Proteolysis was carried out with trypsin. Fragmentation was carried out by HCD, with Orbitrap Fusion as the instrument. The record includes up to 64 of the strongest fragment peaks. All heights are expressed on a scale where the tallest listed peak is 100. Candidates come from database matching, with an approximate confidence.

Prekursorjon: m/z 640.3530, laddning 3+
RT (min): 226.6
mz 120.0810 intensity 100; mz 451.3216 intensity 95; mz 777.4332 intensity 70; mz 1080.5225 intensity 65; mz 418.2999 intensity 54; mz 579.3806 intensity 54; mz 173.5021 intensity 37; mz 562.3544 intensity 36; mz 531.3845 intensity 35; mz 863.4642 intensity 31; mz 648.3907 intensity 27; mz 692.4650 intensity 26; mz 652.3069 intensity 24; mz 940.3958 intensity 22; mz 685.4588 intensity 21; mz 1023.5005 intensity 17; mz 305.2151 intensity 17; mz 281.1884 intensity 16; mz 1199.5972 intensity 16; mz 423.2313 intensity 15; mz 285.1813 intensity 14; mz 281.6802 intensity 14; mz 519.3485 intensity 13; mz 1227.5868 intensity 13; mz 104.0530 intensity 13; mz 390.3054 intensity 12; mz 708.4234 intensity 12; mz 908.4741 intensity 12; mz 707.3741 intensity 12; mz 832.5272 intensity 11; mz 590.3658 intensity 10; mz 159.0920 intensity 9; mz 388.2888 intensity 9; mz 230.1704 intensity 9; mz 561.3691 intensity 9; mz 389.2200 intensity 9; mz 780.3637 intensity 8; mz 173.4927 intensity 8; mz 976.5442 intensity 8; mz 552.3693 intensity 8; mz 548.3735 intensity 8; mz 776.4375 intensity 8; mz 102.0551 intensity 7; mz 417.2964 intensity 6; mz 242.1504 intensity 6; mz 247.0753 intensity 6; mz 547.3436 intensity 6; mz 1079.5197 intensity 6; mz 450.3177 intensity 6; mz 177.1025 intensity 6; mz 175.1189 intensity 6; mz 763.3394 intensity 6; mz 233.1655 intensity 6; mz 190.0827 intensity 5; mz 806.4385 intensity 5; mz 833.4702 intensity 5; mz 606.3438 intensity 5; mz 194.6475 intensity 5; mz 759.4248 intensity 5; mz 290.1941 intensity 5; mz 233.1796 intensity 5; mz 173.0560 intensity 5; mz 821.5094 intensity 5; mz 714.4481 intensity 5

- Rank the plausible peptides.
  [TMTpro]-ITEEMDGFLQK[TMTpro] (prob. 99%)

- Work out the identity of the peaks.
  120.0810 is Imm-F, 451.3216 is y(1), 777.4332 is b(4), 1080.5225 is b(7), 418.2999 is b(1), 579.3806 is y(2), 562.3544 is y(2)-NH3, 648.3907 is b(3), 692.4650 is y(3), 1023.5005 is b(6), 305.2151 is tag ion, 1199.5972 is a(8), 281.6802 is y(2)-NH3²⁺, 519.3485 is b(2), 1227.5868 is b(8), 104.0530 is Imm-M, 390.3054 is a(1), 908.4741 is b(5), 561.3691 is y(2)-H2O, 389.2200 is int(FLQ), 102.0551 is Imm-E, 242.1504 is int(LQ), 247.0753 is int(MD), 759.4248 is b(4)-H2O, 290.1941 is y(2)²⁺, 173.0560 is int(DG)

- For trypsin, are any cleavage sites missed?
  Zero.

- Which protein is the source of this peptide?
  Phosphomannomutase 2 (Pmm2, Q9Z2M7), residues 20 to 30.

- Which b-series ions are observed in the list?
  b1, b2, b3, b4, b5, b6, b7 and b8.

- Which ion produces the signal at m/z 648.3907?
  That's b(3) at m/z 648.3907, in other words the first 3 residues (ITE), charge 1+.